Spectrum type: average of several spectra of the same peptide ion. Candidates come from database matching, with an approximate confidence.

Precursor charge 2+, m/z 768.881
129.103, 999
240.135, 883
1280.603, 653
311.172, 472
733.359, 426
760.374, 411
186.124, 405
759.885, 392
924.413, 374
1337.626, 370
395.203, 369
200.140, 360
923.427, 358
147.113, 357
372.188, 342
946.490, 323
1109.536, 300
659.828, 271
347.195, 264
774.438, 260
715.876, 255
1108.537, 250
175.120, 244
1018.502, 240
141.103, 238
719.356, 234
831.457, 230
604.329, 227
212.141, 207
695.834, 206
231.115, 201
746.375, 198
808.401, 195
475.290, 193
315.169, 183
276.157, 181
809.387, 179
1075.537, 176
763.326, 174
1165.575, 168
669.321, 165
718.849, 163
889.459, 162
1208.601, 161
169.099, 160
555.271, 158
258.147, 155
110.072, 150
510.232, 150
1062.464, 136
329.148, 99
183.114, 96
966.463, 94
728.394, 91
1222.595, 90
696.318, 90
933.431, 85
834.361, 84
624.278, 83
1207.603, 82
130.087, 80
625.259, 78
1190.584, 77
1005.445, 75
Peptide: AKD[+57.0215]FEDAVEKAEK
How sure: about even
Alternative assignments: AKDFE[+57.0215]DAVEKAEK [less likely]; AKDFED[+57.0215]AVEKAEK [less likely]
The doubt is over which residue is modified.
From protein: Bifunctional aldehyde-alcohol dehydrogenase AdhE (adhE, P0A9Q7)
Location: 346-358
Protein's organism: Escherichia coli
Identified fragments (top candidate): 129.103 y1-H2O; 130.087 y1-NH3; 147.113 y1; 183.114 b2-NH3; 200.140 b2; 258.147 y2-H2O; 276.157 y2; 347.195 y3; 372.188 b3; 475.290 y4; 604.329 y5; 669.321 y11++; 695.834 b12++; 733.359 y12++; 759.885 prec-H2O++; 760.374 prec-NH3++; 763.326 b6; 774.438 y7; 834.361 b7; 889.459 y8; 933.431 b8; 1018.502 y9; 1062.464 b9; 1165.575 y10; 1190.584 b10; 1337.626 y11

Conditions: organism=Escherichia coli. Acquired with HCD fragmentation.